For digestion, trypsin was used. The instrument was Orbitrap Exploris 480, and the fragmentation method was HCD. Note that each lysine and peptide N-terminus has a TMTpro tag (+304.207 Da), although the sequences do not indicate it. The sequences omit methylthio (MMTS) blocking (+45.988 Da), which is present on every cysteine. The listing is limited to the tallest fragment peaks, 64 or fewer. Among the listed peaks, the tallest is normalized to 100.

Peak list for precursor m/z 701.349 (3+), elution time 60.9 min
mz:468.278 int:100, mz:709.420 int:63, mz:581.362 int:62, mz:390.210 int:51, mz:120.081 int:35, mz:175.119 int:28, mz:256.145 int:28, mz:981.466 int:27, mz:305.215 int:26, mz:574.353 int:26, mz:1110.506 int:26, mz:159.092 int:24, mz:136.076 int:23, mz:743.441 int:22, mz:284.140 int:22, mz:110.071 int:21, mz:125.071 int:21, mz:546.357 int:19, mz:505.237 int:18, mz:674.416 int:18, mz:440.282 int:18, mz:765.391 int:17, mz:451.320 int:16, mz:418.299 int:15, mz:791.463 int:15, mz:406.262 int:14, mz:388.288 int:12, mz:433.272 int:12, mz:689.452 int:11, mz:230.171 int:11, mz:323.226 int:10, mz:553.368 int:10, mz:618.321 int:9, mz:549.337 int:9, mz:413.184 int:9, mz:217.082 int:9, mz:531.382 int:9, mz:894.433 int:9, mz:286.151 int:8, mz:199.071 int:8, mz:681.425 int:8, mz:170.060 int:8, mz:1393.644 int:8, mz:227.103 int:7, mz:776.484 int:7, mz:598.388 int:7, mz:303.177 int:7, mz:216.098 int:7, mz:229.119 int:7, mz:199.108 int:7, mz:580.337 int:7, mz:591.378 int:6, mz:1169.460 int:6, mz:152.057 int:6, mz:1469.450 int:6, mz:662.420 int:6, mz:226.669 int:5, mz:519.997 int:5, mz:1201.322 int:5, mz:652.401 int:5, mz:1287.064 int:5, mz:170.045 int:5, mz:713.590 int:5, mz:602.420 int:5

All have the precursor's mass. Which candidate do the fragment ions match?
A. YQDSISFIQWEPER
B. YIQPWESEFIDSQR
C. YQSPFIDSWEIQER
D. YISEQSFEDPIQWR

The answer is B. Matches (b and y ions) = 2 for A, 13 for B, 2 for C and 3 for D.

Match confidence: 99%
Identified fragments: 120.081 F immonium, 136.076 Y immonium, 159.092 W immonium, 175.119 y(1), 199.071 int. ES-H2O, 216.098 int. SQ, 217.082 int. ES, 229.119 int. ID, 256.145 int. PW-CO, 284.140 int. PW, 286.151 y(2)-NH3, 303.177 y(2), 305.215 cleaved tag, 390.210 y(3), 413.184 int. PWE, 440.282 a(1), 468.278 b(1), 505.237 y(4), 553.368 a(2), 581.362 b(2), 618.321 y(5), 681.425 a(3), 709.420 b(3), 765.391 y(6), 894.433 y(7), 981.466 y(8), 1110.506 y(9), 1393.644 y(11)